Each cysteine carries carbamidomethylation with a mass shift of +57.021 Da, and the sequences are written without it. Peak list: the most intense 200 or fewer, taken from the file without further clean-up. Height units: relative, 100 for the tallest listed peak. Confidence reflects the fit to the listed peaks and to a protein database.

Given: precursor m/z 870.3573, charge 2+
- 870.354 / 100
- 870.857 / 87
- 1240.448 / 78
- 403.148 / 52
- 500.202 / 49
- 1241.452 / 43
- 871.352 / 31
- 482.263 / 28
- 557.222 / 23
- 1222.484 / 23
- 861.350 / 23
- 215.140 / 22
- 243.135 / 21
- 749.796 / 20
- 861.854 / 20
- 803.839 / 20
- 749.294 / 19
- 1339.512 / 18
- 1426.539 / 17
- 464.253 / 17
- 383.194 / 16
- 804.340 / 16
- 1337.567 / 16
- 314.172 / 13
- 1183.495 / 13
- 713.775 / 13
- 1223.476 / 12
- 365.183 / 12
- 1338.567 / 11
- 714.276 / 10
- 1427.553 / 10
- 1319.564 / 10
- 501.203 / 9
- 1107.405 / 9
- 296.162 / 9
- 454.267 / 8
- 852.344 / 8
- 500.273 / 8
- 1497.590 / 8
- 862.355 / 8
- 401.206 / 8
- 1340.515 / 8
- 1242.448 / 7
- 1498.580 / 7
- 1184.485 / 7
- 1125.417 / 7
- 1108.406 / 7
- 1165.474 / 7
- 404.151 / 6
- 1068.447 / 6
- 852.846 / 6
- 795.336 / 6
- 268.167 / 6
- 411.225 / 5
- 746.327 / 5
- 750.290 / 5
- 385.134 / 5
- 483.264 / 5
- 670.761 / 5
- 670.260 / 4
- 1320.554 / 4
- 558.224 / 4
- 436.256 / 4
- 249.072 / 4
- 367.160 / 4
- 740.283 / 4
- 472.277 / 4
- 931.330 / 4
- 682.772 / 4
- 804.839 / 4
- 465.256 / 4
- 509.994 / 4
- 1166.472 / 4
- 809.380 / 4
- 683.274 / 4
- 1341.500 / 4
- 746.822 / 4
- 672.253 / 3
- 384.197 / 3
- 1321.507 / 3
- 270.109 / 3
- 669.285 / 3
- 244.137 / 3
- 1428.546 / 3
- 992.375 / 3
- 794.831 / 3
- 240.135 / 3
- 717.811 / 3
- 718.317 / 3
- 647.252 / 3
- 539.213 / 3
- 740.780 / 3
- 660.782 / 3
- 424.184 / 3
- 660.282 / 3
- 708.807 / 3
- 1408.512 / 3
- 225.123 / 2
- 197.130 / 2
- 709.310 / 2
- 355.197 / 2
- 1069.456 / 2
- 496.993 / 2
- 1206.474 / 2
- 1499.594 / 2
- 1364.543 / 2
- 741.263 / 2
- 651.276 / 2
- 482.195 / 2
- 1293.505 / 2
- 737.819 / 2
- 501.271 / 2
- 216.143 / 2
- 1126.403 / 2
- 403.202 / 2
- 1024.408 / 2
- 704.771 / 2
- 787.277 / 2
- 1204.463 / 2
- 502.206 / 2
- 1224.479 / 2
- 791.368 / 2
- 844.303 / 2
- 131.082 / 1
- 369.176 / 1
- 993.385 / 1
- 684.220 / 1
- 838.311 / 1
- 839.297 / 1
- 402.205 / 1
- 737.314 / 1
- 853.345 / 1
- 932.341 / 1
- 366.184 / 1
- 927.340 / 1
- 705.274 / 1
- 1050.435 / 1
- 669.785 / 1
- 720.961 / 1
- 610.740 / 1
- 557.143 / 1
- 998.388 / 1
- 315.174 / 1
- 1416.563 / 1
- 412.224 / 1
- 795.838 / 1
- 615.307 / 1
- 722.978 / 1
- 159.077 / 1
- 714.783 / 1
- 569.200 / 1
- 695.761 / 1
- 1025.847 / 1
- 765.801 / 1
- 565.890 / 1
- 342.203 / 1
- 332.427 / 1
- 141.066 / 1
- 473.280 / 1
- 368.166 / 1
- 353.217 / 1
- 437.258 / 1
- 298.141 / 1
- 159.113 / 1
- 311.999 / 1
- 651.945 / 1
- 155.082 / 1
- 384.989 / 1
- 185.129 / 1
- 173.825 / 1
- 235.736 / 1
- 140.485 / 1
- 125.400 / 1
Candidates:
1) ELASVN(deam)GHSGDDGPPGDD | secure, 99%
Molecular formula: C69H102N20O33; Calculated mass: 1738.6918 Da; Error: +4.7 ppm; Share of listed intensity explained: 82%; Backbone bonds with an ion: 15 of 17; Source protein: Pre-mRNA-processing factor 39 (PRPF39, Q86UA1); Protein positions: 271-288; Observed mass: 1738.700 Da
Annotation:
249.072,y2
403.148,y4
500.202,y5
557.222,y6
672.253,y7
787.277,y8
844.303,y9
931.330,y10
1125.417,y12
1240.448,y13
1339.512,y14
670.260,y14^2
1426.539,y15
713.775,y15^2
1497.590,y16
749.294,y16^2
243.135,b2
314.172,b3
401.206,b4
500.273,b5
615.307,b6
809.380,b8
1183.495,b12
1337.567,b14
669.285,b14^2
717.811,b15^2
746.327,b16^2
803.839,b17^2
385.134,y4-H2O
482.195,y5-H2O
539.213,y6-H2O
1107.405,y12-H2O
1321.507,y14-H2O
704.771,y15-H2O^2
740.283,y16-H2O^2
225.123,b2-H2O
296.162,b3-H2O
383.194,b4-H2O
482.263,b5-H2O
791.368,b8-H2O
1165.474,b12-H2O
1319.564,b14-H2O
660.282,b14-H2O^2
660.782,b14-NH3^2
708.807,b15-H2O^2
737.314,b16-H2O^2
737.819,b16-NH3^2
794.831,b17-H2O^2
795.336,b17-NH3^2
215.140,a2
472.277,a5
861.350,prec-H2O^2
870.354,prec^2
131.082,internal AS-CO
141.066,internal AS-H2O
155.082,internal GP
159.077,internal AS
185.129,internal LA
270.109,internal DGP
367.160,internal DGPP
216.143,a2 isotope
244.137,b2 isotope
315.174,b3 isotope
368.166,internal DGPP isotope
384.197,b4-H2O isotope
404.151,y4 isotope
473.280,a5 isotope
483.264,b5-H2O isotope
501.203,y5 isotope
502.206,y5 2nd isotope
558.224,y6 isotope
669.785,b14^2 isotope
670.761,y14^2 isotope
705.274,y15-H2O^2 isotope
709.310,b15-H2O^2 isotope
714.276,y15^2 isotope
714.783,y15^2 2nd isotope
718.317,b15^2 isotope
740.780,y16-H2O^2 isotope
749.796,y16^2 isotope
795.838,b17-NH3^2 isotope
804.340,b17^2 isotope
804.839,b17^2 2nd isotope
861.854,prec-H2O^2 isotope
862.355,prec-H2O^2 2nd isotope
870.857,prec^2 isotope
871.352,prec^2 2nd isotope
932.341,y10 isotope
1108.406,y12-H2O isotope
1166.472,b12-H2O isotope
1241.452,y13 isotope
1242.448,y13 2nd isotope
1338.567,b14 isotope
1340.515,y14 isotope
1427.553,y15 isotope
1428.546,y15 2nd isotope

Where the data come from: Taxon: Homo sapiens. Fragmentation was done with HCD.